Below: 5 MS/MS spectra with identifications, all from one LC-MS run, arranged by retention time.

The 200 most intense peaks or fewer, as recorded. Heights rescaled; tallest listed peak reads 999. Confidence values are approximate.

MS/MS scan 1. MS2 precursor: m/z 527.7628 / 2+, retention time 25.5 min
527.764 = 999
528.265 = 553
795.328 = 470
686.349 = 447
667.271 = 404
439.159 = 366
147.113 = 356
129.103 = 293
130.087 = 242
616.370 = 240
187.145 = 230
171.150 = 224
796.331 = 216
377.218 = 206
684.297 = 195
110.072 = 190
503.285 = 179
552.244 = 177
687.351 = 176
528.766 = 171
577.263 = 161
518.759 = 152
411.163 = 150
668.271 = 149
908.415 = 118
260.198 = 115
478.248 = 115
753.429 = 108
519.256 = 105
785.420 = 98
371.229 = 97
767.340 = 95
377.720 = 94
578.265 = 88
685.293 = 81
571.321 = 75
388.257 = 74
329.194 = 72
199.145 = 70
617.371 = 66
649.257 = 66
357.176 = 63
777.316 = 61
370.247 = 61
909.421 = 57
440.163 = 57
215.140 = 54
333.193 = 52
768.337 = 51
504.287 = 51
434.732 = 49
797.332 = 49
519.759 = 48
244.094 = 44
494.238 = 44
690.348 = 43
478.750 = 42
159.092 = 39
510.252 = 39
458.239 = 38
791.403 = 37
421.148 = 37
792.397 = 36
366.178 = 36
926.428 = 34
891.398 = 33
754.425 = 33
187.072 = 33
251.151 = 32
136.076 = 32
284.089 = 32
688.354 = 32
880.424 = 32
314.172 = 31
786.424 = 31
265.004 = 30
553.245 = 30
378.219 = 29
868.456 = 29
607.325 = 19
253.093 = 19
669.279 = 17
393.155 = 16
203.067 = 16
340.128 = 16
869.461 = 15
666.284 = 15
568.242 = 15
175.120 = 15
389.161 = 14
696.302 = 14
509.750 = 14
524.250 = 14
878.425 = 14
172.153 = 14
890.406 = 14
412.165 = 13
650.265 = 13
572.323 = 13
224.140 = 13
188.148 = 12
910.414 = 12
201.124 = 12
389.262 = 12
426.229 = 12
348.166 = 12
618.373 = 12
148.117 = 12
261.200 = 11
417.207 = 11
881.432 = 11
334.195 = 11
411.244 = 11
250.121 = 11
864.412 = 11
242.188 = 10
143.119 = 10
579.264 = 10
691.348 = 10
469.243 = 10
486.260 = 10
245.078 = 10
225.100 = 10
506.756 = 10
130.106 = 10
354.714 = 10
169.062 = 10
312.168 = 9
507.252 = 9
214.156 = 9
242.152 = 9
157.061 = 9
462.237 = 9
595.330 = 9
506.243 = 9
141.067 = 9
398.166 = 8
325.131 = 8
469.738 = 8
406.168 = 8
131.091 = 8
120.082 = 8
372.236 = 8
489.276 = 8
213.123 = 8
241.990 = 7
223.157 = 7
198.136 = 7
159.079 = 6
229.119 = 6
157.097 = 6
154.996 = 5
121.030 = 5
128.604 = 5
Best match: [Acetyl]-GSDHLDQLK - 99%
Chemical formula: C44H71N13O17
Explained intensity: 73%
Protein: Mitogen-activated protein kinase 12 (MAPK12, P53778)
Protein's organism: Homo sapiens
Order not shown by the fragments: none
Peak annotations:
m/z 110.07: Imm-H
m/z 129.10: y1-H2O
m/z 130.09: y1-NH3
m/z 130.11: y1-H2O M+1
m/z 131.09: y1-NH3 M+1
m/z 147.11: y1
m/z 148.12: y1 M+1
m/z 159.08: a2
m/z 169.06: b2-H2O
m/z 187.07: b2
m/z 201.12: internal-LD-CO
m/z 203.07: internal-SD
m/z 214.16: internal-QL-CO
m/z 223.16: internal-HL-CO
m/z 225.10: internal-DH-CO
m/z 229.12: internal-LD
m/z 242.15: internal-QL
m/z 242.19: y2-H2O
m/z 244.09: internal-DQ
m/z 251.15: internal-HL
m/z 253.09: internal-DH
m/z 260.20: y2
m/z 261.20: y2 M+1
m/z 284.09: b3-H2O
m/z 325.13: b6-H2O(2+)
m/z 340.13: internal-SDH
m/z 357.18: internal-LDQ
m/z 366.18: internal-DHL
m/z 370.25: y3-H2O
m/z 371.23: y3-NH3
m/z 372.24: y3-NH3 M+1
m/z 377.22: y6(2+)
m/z 377.72: y6(2+) M+1
m/z 378.22: y6(2+) M+2
m/z 388.26: y3
m/z 389.16: b7-H2O(2+)
m/z 389.26: y3 M+1
m/z 398.17: b7(2+)
m/z 411.16: a4
m/z 412.17: a4 M+1
m/z 421.15: b4-H2O
m/z 434.73: y7(2+)
m/z 439.16: b4
m/z 440.16: b4 M+1
m/z 469.24: y8-H2O(2+)
m/z 469.74: y8-NH3(2+)
m/z 478.25: y8(2+)
m/z 478.75: y8(2+) M+1
m/z 486.26: y4-NH3
m/z 494.24: internal-HLDQ
m/z 503.29: y4
m/z 504.29: y4 M+1
m/z 518.76: p-H2O(2+)
m/z 519.26: p-H2O(2+) M+1
m/z 519.76: p-H2O(2+) M+2
m/z 524.25: a5
m/z 527.76: p(2+)
m/z 528.27: p(2+) M+1
m/z 528.77: p(2+) M+2
m/z 552.24: b5
m/z 553.25: b5 M+1
m/z 616.37: y5
m/z 617.37: y5 M+1
m/z 618.37: y5 M+2
m/z 649.26: b6-H2O
m/z 650.27: b6-H2O M+1
m/z 667.27: b6
m/z 668.27: b6 M+1
m/z 669.28: b6 M+2
m/z 753.43: y6
m/z 754.43: y6 M+1
m/z 767.34: a7
m/z 768.34: a7 M+1
m/z 777.32: b7-H2O
m/z 795.33: b7
m/z 796.33: b7 M+1
m/z 797.33: b7 M+2
m/z 868.46: y7
m/z 869.46: y7 M+1
m/z 880.42: a8
m/z 881.43: a8 M+1
m/z 890.41: b8-H2O
m/z 908.42: b8
m/z 909.42: b8 M+1

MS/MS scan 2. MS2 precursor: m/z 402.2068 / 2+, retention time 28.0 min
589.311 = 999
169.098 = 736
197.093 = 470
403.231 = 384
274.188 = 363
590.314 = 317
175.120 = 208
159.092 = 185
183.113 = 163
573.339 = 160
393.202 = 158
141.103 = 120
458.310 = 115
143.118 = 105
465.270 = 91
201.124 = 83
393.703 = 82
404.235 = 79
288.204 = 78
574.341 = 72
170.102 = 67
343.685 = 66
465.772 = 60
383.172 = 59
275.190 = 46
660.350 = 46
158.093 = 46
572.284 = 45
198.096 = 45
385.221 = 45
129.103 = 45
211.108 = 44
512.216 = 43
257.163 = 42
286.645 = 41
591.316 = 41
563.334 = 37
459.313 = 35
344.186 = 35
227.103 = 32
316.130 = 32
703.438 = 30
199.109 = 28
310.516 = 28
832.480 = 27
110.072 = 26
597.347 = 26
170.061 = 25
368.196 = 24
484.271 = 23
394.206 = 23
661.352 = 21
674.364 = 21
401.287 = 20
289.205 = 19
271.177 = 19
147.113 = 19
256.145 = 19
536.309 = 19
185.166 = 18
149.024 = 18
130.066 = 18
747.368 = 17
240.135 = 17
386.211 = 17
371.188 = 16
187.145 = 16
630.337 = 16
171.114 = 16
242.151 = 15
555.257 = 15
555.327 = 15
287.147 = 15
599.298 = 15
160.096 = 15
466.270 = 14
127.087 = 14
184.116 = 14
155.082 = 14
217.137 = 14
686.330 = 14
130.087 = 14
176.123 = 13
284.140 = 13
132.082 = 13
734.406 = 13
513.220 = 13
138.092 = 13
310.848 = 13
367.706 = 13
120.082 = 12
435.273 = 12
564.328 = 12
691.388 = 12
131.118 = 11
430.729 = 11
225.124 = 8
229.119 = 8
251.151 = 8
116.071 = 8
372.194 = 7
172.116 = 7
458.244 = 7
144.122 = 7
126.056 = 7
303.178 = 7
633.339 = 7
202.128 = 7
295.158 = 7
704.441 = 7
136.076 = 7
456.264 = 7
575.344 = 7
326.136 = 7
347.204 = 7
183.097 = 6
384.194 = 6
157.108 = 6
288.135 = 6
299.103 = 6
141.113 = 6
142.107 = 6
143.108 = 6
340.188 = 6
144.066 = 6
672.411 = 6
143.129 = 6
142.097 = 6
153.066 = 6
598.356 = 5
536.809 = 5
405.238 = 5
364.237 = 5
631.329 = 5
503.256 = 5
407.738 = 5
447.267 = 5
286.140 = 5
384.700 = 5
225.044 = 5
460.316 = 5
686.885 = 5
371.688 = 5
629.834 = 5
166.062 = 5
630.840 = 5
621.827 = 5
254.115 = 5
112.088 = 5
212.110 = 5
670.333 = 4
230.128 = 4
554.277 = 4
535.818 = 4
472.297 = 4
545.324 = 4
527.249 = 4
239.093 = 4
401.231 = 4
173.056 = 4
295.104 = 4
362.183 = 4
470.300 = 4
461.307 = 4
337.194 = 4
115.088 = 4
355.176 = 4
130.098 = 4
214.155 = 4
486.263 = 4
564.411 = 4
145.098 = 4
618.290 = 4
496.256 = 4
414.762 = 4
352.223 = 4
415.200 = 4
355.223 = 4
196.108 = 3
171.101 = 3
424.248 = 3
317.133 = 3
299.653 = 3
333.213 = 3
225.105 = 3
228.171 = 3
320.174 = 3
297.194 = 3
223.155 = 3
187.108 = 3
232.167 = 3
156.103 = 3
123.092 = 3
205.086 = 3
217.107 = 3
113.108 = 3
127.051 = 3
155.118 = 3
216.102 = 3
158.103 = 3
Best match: [Acetyl]-TAWEVR - 95%
Chemical formula: C36H54N10O11
Explained intensity: 49%
Protein: Mitogen-activated protein kinase 12 (MAPK12, P53778)
Protein's organism: Homo sapiens
Order not shown by the fragments: W3-E4
Peak annotations:
m/z 112.09: Imm-R-NH3
m/z 116.07: a1
m/z 144.07: b1
m/z 157.11: y1-H2O
m/z 158.09: y1-NH3
m/z 159.09: Imm-W
m/z 160.10: Imm-W M+1
m/z 175.12: y1
m/z 176.12: y1 M+1
m/z 187.11: a2
m/z 197.09: b2-H2O
m/z 198.10: b2-H2O M+1
m/z 201.12: internal-EV-CO
m/z 202.13: internal-EV-CO M+1
m/z 211.11: internal-EV-H2O
m/z 212.11: internal-EV-H2O M+1
m/z 229.12: internal-EV
m/z 257.16: y2-NH3
m/z 274.19: y2
m/z 275.19: y2 M+1
m/z 286.65: y4-NH3(2+)
m/z 287.15: y4-NH3(2+) M+1
m/z 288.14: internal-WE-CO
m/z 295.16: y4(2+)
m/z 316.13: internal-WE
m/z 317.13: internal-WE M+1
m/z 383.17: b3-H2O
m/z 385.22: y3-H2O
m/z 393.20: p-H2O(2+)
m/z 393.70: p-H2O(2+) M+1
m/z 394.21: p-H2O(2+) M+2
m/z 415.20: internal-WEV
m/z 512.22: b4-H2O
m/z 513.22: b4-H2O M+1
m/z 572.28: y4-NH3
m/z 589.31: y4
m/z 590.31: y4 M+1
m/z 591.32: y4 M+2
m/z 660.35: y5
m/z 661.35: y5 M+1

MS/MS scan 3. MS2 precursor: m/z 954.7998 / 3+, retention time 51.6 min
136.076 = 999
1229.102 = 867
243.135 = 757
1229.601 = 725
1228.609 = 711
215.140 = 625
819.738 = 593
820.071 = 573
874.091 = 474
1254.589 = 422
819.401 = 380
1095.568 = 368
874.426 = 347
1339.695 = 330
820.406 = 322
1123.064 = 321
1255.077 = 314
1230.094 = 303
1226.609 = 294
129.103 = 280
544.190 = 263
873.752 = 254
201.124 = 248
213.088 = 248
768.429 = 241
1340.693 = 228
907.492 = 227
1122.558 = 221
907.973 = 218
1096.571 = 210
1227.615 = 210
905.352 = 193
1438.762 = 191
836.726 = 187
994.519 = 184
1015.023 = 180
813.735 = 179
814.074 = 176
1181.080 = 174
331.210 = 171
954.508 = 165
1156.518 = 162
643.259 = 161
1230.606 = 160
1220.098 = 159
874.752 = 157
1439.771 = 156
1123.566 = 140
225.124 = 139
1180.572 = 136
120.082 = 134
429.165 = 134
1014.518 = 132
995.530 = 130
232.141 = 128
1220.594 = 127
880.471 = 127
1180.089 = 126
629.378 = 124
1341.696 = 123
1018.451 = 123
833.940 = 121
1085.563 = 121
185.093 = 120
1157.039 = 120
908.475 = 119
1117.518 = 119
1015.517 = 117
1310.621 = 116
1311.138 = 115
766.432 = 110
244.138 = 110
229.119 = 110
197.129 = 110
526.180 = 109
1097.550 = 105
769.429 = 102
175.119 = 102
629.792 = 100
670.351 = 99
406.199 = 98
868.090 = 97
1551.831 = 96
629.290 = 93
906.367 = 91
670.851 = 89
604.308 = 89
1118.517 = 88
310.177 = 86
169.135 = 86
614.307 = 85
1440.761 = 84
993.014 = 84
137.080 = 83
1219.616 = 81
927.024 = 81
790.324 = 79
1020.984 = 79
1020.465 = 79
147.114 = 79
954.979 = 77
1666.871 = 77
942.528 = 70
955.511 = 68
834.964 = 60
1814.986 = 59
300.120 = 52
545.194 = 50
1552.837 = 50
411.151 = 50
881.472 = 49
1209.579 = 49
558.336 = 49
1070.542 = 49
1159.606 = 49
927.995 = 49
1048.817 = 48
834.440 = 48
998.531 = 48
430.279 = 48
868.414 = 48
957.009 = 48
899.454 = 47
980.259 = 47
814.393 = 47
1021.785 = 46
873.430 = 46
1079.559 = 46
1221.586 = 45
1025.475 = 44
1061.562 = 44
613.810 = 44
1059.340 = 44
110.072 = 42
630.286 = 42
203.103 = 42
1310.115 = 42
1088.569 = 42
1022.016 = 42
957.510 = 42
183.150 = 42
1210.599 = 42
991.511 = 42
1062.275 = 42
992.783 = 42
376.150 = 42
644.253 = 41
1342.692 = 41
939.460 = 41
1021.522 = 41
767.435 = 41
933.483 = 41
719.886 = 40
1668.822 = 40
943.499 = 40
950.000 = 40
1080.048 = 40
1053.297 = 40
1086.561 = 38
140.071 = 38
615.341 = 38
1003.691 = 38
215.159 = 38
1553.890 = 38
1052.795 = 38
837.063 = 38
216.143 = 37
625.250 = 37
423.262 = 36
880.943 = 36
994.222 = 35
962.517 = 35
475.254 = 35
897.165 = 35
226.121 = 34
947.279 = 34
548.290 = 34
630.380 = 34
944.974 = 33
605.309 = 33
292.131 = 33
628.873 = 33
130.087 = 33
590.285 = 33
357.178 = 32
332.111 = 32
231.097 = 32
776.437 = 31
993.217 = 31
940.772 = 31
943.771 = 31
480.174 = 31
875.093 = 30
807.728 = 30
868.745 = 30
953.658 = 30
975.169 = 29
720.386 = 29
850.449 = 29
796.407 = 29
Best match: ELYPDSEDVFDIVLMTNNHAQVGVR via the M+1 peak - 90%
Chemical formula: C125H193N33O42S
Explained intensity: 62%
Protein: Cytosolic 5'-nucleotidase 1A (NT5C1A, Q9BXI3)
Protein's organism: Homo sapiens
Order not shown by the fragments: E1-L2, P4-D5, S6-E7, V9-F10, D11-I12, G23-V24
Peak annotations:
m/z 110.07: Imm-H
m/z 120.08: Imm-F
m/z 136.08: Imm-Y
m/z 137.08: Imm-Y M+1
m/z 175.12: y1
m/z 185.09: internal-PD-CO
m/z 201.12: internal-DI-CO
m/z 213.09: internal-PD
m/z 215.14: a2
m/z 216.14: a2 M+1
m/z 225.12: b2-H2O
m/z 229.12: internal-DI
m/z 243.14: b2
m/z 244.14: b2 M+1
m/z 300.12: internal-PDS
m/z 331.21: y3
m/z 332.11: internal-DSE
m/z 376.15: internal-YPD
m/z 406.20: b3
m/z 429.17: internal-PDSE
m/z 430.28: y4
m/z 475.25: internal-VFDI
m/z 544.19: internal-PDSED
m/z 545.19: internal-PDSED M+1
m/z 548.29: y10(2+)
m/z 558.34: y5
m/z 613.81: y11(2+)
m/z 614.31: y11(2+) M+1
m/z 629.38: y6
m/z 630.38: y6 M+1
m/z 643.26: internal-PDSEDV
m/z 670.35: y12(2+)
m/z 670.85: y12(2+) M+1
m/z 719.89: y13(2+)
m/z 720.39: y13(2+) M+1
m/z 766.43: y7
m/z 767.44: y7 M+1
m/z 819.40: y22(3+)
m/z 819.74: y22(3+) M+1
m/z 820.07: y22(3+) M+2
m/z 820.41: y22(3+) M+3
m/z 833.94: y15(2+)
m/z 834.44: y15(2+) M+1
m/z 873.75: y23(3+)
m/z 874.09: y23(3+) M+1
m/z 874.43: y23(3+) M+2
m/z 880.47: y8
m/z 881.47: y8 M+1
m/z 957.01: y17(2+)
m/z 957.51: y17(2+) M+1
m/z 994.52: y9
m/z 995.53: y9 M+1
m/z 1014.52: y18(2+)
m/z 1015.02: y18(2+) M+1
m/z 1015.52: y18(2+) M+2
m/z 1095.57: y10
m/z 1096.57: y10 M+1
m/z 1122.56: y20(2+)
m/z 1123.06: y20(2+) M+1
m/z 1123.57: y20(2+) M+2
m/z 1209.58: y11-NH3
m/z 1220.10: y22-NH3(2+)
m/z 1220.59: y22-NH3(2+) M+1
m/z 1226.61: y11
m/z 1227.62: y11 M+1
m/z 1228.61: y22(2+)
m/z 1229.10: y22(2+) M+1
m/z 1229.60: y22(2+) M+2
m/z 1230.09: y22(2+) M+3
m/z 1339.70: y12
m/z 1340.69: y12 M+1
m/z 1341.70: y12 M+2
m/z 1342.69: y12 M+3
m/z 1438.76: y13
m/z 1439.77: y13 M+1
m/z 1666.87: y15

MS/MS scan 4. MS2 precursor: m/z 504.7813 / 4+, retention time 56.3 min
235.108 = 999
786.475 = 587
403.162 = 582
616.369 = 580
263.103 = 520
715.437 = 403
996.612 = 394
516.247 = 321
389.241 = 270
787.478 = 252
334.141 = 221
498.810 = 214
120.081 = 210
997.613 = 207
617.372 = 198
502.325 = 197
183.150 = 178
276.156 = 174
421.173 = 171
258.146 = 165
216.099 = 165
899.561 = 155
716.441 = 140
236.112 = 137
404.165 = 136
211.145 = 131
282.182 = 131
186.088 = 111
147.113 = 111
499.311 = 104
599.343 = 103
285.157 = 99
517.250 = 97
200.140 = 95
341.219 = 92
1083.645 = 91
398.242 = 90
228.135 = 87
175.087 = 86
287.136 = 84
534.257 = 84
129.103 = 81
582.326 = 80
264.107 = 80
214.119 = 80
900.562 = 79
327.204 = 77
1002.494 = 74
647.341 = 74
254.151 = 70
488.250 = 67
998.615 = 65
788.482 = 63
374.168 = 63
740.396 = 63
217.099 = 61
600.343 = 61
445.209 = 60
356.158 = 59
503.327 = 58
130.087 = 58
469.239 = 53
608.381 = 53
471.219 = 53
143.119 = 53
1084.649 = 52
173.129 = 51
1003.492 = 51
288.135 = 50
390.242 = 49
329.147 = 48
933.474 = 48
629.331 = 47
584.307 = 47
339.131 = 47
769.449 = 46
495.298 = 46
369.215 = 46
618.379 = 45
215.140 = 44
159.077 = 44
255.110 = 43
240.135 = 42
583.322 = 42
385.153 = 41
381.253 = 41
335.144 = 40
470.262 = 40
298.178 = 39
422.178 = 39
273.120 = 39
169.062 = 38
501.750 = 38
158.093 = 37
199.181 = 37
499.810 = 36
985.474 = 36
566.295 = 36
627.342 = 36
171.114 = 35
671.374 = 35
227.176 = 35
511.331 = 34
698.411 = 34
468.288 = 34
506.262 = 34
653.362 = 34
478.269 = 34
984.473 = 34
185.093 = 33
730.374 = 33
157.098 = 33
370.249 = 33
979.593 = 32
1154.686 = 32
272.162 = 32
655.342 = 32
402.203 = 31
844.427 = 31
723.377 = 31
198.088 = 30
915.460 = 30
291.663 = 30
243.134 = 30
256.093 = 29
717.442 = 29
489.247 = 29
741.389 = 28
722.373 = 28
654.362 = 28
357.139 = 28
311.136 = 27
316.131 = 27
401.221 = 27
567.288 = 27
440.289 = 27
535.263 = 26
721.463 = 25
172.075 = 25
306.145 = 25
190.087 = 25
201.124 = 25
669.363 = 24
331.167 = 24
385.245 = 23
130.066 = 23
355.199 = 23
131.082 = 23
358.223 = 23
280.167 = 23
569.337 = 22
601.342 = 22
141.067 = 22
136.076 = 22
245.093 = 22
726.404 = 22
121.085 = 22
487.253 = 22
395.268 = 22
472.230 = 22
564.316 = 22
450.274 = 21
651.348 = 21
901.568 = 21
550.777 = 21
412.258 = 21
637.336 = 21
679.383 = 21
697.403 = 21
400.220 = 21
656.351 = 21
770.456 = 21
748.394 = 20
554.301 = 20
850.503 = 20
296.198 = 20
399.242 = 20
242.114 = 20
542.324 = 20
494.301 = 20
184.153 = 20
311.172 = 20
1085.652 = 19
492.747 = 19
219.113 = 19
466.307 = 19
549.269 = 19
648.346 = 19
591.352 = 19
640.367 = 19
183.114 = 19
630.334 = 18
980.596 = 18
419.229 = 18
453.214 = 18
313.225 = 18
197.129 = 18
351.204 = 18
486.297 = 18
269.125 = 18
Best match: DFASILTNASPLAVNLLEK - 99%
Chemical formula: C91H150N22O29
Explained intensity: 83%
Protein: Mitogen-activated protein kinase 12 (MAPK12, P53778)
Protein's organism: Homo sapiens
Order not shown by the fragments: D1-F2
Peak annotations:
m/z 120.08: Imm-F
m/z 121.09: Imm-F M+1
m/z 129.10: y1-H2O
m/z 130.07: y2-NH3(2+)
m/z 130.09: y1-NH3
m/z 131.08: internal-AS-CO
m/z 141.07: internal-AS-H2O
m/z 143.12: internal-AV-CO
m/z 147.11: y1
m/z 157.10: internal-SP-CO
m/z 158.09: internal-NA-CO
m/z 159.08: internal-AS
m/z 171.11: internal-AV
m/z 173.13: internal-SI-CO
m/z 183.11: internal-SI-H2O
m/z 183.15: internal-PL-CO
m/z 184.15: internal-PL-CO M+1
m/z 185.09: internal-SP
m/z 186.09: internal-NA
m/z 197.13: internal-LT-H2O
m/z 198.09: internal-TN-H2O
m/z 199.18: internal-IL-CO
m/z 200.14: internal-NL-CO
m/z 201.12: internal-SI
m/z 211.15: internal-PL
m/z 214.12: internal-VN
m/z 215.14: internal-LT
m/z 216.10: internal-TN
m/z 219.11: internal-FA
m/z 227.18: internal-IL
m/z 228.14: internal-NL
m/z 235.11: a2
m/z 236.11: a2 M+1
m/z 243.13: internal-LE
m/z 245.09: b2-H2O
m/z 254.15: internal-ASI-H2O
m/z 255.11: internal-NAS-H2O
m/z 258.15: y2-H2O
m/z 263.10: b2
m/z 264.11: b2 M+1
m/z 269.13: internal-TNA-H2O
m/z 272.16: internal-ASI
m/z 273.12: internal-NAS
m/z 276.16: y2
m/z 280.17: internal-SPL-H2O
m/z 282.18: internal-PLA
m/z 285.16: internal-AVN
m/z 287.14: internal-TNA
m/z 298.18: internal-SPL
m/z 306.15: a3
m/z 316.13: b3-H2O
m/z 327.20: internal-VNL
m/z 334.14: b3
m/z 335.14: b3 M+1
m/z 341.22: internal-NLL
m/z 358.22: y6(2+)
m/z 369.22: internal-ASPL
m/z 374.17: internal-TNAS
m/z 381.25: internal-PLAV
m/z 385.25: internal-ASIL
m/z 389.24: y3
m/z 390.24: y3 M+1
m/z 398.24: internal-LAVN
m/z 399.24: internal-LAVN M+1
m/z 400.22: internal-LTNA
m/z 403.16: b4-H2O
m/z 404.17: b4-H2O M+1
m/z 419.23: internal-FASI
m/z 421.17: b4
m/z 422.18: b4 M+1
m/z 440.29: internal-VNLL
m/z 470.26: internal-NLLE
m/z 495.30: internal-PLAVN
m/z 498.81: y9(2+)
m/z 499.31: y9(2+) M+1
m/z 499.81: y9(2+) M+2
m/z 502.33: y4
m/z 503.33: y4 M+1
m/z 506.26: a5
m/z 516.25: b5-H2O
m/z 517.25: b5-H2O M+1
m/z 534.26: b5
m/z 535.26: b5 M+1
m/z 542.32: y10(2+)
m/z 569.34: y11-NH3(2+)
m/z 599.34: y5-NH3
m/z 600.34: y5-NH3 M+1
m/z 601.34: y5-NH3 M+2
m/z 608.38: internal-PLAVNL
m/z 616.37: y5
m/z 617.37: y5 M+1
m/z 618.38: y5 M+2
m/z 629.33: b6-H2O
m/z 630.33: b6-H2O M+1
m/z 647.34: b6
m/z 648.35: b6 M+1
m/z 698.41: y6-NH3
m/z 715.44: y6
m/z 716.44: y6 M+1
m/z 717.44: y6 M+2
m/z 730.37: b7-H2O
m/z 748.39: b7
m/z 769.45: y7-NH3
m/z 770.46: y7-NH3 M+1
m/z 786.48: y7
m/z 787.48: y7 M+1
m/z 788.48: y7 M+2
m/z 844.43: b8-H2O
m/z 899.56: y8
m/z 900.56: y8 M+1
m/z 901.57: y8 M+2
m/z 915.46: b9-H2O
m/z 933.47: b9
m/z 979.59: y9-NH3
m/z 980.60: y9-NH3 M+1
m/z 996.61: y9
m/z 997.61: y9 M+1
m/z 998.62: y9 M+2
m/z 1002.49: b10-H2O
m/z 1003.49: b10-H2O M+1
m/z 1083.65: y10
m/z 1084.65: y10 M+1
m/z 1085.65: y10 M+2
m/z 1154.69: y11

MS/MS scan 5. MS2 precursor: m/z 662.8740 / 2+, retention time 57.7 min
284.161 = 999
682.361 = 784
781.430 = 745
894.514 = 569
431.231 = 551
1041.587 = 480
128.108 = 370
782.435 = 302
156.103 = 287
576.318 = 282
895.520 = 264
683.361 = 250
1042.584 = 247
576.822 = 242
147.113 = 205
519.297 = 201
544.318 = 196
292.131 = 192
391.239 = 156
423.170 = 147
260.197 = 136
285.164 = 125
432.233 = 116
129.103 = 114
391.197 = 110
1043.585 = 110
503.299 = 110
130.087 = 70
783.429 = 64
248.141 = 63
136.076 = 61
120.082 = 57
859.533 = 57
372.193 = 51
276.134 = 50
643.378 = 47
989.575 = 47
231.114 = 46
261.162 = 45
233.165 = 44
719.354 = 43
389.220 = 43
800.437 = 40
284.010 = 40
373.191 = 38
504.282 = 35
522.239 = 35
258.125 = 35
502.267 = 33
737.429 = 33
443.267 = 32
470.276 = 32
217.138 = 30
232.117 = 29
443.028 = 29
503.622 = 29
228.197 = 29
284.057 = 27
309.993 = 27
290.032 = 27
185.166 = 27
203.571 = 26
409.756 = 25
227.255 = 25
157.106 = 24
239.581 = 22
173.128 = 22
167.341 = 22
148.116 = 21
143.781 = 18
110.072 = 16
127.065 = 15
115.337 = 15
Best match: [Acetyl]-IQFLVYQMLK - 99%
Chemical formula: C64H101N13O15S
Explained intensity: 84%
Protein: Mitogen-activated protein kinase 12 (MAPK12, P53778)
Protein's organism: Homo sapiens
Order not shown by the fragments: none
Peak annotations:
m/z 120.08: Imm-F
m/z 128.11: a1
m/z 129.10: y1-H2O
m/z 130.09: y1-NH3
m/z 136.08: Imm-Y
m/z 147.11: y1
m/z 148.12: y1 M+1
m/z 156.10: b1
m/z 157.11: b1 M+1
m/z 233.17: internal-FL-CO
m/z 248.14: internal-QF-CO
m/z 260.20: y2
m/z 261.16: internal-FL
m/z 276.13: internal-QF
m/z 284.16: b2
m/z 285.16: b2 M+1
m/z 292.13: internal-YQ
m/z 373.19: internal-QML
m/z 389.22: internal-QFL
m/z 391.20: internal-VYQ
m/z 391.24: y3
m/z 423.17: internal-YQM
m/z 431.23: b3
m/z 432.23: b3 M+1
m/z 502.27: y4-NH3
m/z 504.28: internal-LVYQ
m/z 519.30: y4
m/z 522.24: internal-VYQM
m/z 544.32: b4
m/z 643.38: b5
m/z 682.36: y5
m/z 683.36: y5 M+1
m/z 781.43: y6
m/z 782.44: y6 M+1
m/z 894.51: y7
m/z 895.52: y7 M+1
m/z 1041.59: y8
m/z 1042.58: y8 M+1
m/z 1043.59: y8 M+2

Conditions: Sampled organism(s): Homo sapiens. The proteins were cleaved with trypsin. Precursors were fragmented using HCD.